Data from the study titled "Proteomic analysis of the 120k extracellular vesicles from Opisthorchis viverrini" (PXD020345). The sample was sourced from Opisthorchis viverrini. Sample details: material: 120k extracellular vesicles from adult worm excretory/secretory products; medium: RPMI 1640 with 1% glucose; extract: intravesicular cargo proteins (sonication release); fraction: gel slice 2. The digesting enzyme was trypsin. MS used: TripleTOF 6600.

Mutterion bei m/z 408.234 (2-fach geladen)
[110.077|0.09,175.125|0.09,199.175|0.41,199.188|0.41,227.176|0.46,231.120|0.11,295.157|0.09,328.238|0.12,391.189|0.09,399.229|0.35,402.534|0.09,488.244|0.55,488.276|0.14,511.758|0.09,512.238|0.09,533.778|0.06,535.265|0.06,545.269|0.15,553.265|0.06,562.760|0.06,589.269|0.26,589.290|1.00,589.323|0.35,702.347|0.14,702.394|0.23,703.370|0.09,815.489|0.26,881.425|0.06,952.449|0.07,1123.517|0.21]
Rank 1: IITPSER, 98%
Modified residues: none
Elemental formula: C35H62N10O12
Backbone bonds with an ion: 5 of 6
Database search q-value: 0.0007
Neutral mass: 814.453 Da
Annotated peaks: 175.125: y(1) | 391.189: y(3) | 488.244: y(4) | 589.290: y(5) | 295.157: y(5) 2+ | 702.394: y(6) | 227.176: b(2) | 199.175: a(2) | 399.229: precursor-H2O 2+